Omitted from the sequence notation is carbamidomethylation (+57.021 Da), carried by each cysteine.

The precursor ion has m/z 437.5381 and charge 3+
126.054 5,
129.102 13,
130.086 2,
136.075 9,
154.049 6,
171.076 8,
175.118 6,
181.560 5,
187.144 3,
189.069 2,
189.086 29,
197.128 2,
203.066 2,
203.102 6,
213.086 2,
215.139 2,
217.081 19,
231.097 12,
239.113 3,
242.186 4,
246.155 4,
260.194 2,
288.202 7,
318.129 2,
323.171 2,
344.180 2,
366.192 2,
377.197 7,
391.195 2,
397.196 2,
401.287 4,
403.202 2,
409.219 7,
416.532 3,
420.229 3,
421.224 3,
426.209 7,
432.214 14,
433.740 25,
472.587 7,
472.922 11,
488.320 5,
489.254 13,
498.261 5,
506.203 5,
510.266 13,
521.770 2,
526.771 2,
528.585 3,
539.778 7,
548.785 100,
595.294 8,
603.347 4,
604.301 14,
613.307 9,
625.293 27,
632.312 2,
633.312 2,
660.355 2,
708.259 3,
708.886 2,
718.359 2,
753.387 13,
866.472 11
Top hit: RM(+31.99)GESDDSILR (confidence 40%)
Neutral mass: 1309.592 Da
Annotated peaks:
126.054 5 ?,
129.102 13 ?,
130.086 2 ?,
136.075 9 ?,
154.049 6 ?,
171.076 8 ?,
175.118 6 y_1,
181.560 5 ?,
187.144 3 ?,
189.069 2 ?,
189.086 29 b_3++,
197.128 2 ?,
203.066 2 ?,
203.102 6 ?,
213.086 2 ?,
215.139 2 ?,
217.081 19 ?,
231.097 12 ?,
239.113 3 ?,
242.186 4 ?,
246.155 4 ?,
260.194 2 ?,
288.202 7 y_2,
318.129 2 ?,
323.171 2 ?,
344.180 2 ?,
366.192 2 ?,
377.197 7 ?,
391.195 2 ?,
397.196 2 ?,
401.287 4 y_3,
403.202 2 y_7++,
409.219 7 ?,
416.532 3 ?,
420.229 3 ?,
421.224 3 ?,
426.209 7 ?,
432.214 14 ?,
433.740 25 ?,
472.587 7 ?,
472.922 11 ?,
488.320 5 y_4,
489.254 13 ?,
498.261 5 ?,
506.203 5 b_4,
510.266 13 ?,
521.770 2 ?,
526.771 2 ?,
528.585 3 ?,
539.778 7 ?,
548.785 100 ?,
595.294 8 ?,
603.347 4 y_5,
604.301 14 ?,
613.307 9 ?,
625.293 27 ?,
632.312 2 ?,
633.312 2 ?,
660.355 2 ?,
708.259 3 b_6,
708.886 2 ?,
718.359 2 y_6,
753.387 13 ?,
866.472 11 ?

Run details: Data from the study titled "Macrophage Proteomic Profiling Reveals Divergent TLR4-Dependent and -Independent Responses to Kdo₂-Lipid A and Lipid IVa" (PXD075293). Source species: Mus musculus. Sample conditions: strain: immortalized bone-marrow-derived macrophages (iBMDM); material: cells; genotype: wild type; treatment: Pam3CSK4 priming then transfected Kdo2-lipid A (double stimulation); time: 6 h priming then 24 h transfection. The proteins underwent trypsin digestion. MS2 spectra: HCD, acquired on LTQ Orbitrap Elite.